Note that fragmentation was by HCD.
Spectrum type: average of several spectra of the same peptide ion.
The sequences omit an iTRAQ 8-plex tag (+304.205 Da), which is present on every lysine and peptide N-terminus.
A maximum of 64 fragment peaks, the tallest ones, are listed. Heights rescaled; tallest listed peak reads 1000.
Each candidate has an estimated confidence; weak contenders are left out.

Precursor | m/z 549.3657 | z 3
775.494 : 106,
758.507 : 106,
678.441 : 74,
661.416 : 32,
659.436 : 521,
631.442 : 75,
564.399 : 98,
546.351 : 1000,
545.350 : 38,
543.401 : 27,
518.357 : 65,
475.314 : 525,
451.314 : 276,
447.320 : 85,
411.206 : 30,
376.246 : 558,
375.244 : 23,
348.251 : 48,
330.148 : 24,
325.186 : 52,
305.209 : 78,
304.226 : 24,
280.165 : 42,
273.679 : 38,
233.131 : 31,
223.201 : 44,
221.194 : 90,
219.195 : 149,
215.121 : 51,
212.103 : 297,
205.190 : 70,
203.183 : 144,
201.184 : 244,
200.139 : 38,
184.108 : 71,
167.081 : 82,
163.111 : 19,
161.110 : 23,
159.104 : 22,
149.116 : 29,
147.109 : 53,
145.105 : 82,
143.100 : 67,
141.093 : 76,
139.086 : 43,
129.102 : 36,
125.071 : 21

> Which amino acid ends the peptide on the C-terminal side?
That is lysine (K).

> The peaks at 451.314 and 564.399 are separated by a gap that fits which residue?
They sit 113.085 apart, and that matches leucine or isoleucine (L/I) (residue mass 113.084).

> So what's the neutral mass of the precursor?
1645.075 Da [(m/z − 1.00728) × 3].

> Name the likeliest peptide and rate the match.
AVALVLPNLK, very strong

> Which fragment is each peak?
[(184.108, "PN-CO internal"), (212.103, "PN internal"), (305.209, "cleaved tag"), (325.186, "LPN internal"), (348.251, "a1"), (376.246, "b1"), (447.320, "a2"), (451.314, "y1"), (475.314, "b2"), (518.357, "a3"), (546.351, "b3"), (564.399, "y2"), (631.442, "a4"), (659.436, "b4"), (661.416, "y3-NH3"), (678.441, "y3"), (758.507, "b5"), (775.494, "y4")]

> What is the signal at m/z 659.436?
The ion b4 gives the peak at m/z 659.436; it corresponds to the first 4 residues (AVAL), charge 1+.

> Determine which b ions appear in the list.
b1, b2, b3, b4 and b5.

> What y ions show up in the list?
y1, y2, y3 and y4.